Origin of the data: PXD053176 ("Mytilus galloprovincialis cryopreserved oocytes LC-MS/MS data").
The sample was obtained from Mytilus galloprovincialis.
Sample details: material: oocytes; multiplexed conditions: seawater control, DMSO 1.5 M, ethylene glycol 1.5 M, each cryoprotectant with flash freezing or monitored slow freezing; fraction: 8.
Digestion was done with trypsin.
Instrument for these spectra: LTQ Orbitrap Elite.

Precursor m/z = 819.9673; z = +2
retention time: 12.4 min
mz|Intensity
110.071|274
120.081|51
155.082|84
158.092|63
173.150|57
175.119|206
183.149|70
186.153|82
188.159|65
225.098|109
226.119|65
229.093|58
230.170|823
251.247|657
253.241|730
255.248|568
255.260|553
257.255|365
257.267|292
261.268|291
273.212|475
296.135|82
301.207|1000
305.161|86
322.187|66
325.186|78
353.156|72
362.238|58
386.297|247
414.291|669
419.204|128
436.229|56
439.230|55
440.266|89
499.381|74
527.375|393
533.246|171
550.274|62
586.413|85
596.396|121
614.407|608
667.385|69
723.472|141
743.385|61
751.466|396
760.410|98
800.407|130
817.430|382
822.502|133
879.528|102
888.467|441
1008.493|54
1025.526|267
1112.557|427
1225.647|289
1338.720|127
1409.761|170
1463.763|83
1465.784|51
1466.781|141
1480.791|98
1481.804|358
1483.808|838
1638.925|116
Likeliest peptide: (+229.16)-ALLSHAGPLNNFR
ID confidence: 0.99
Precursor mass error: -0.3 ppm
Matched intensity: 63%
Bond coverage: 11 of 12
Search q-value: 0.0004
Assignments:
- b1, 301.207
- intact tag, 230.170
- b2, 414.291
- b4, 614.407
- a1, 273.212
- y8, 888.467
- y10, 1112.557
- b5, 751.466
- b3, 527.375
- y7, 817.430
- y11, 1225.647
- H immonium, 110.071
- y9, 1025.526
- a2, 386.297
- y1, 175.119
- y4-NH3, 533.246
- a5, 723.472
- b6, 822.502
- y7-NH3, 800.407
- y3-NH3, 419.204
- y12, 1338.720
- b4-H2O, 596.396
- p, 1638.925
- internal-SH, 225.098
- b7, 879.528
- y6, 760.410
- b7++, 440.266
- y2-NH3, 305.161
- a4, 586.413
- internal-GP, 155.082
- internal-SHA, 296.135
- internal-PLN, 325.186
- a3, 499.381
- internal-SHAG, 353.156
- y2, 322.187
- internal-AGP, 226.119
- y1-NH3, 158.092
- y4, 550.274
- y6-NH3, 743.385
- internal-NN, 229.093
- y3, 436.229
- internal-PLNN, 439.230
- y9-NH3, 1008.493
- F immonium, 120.081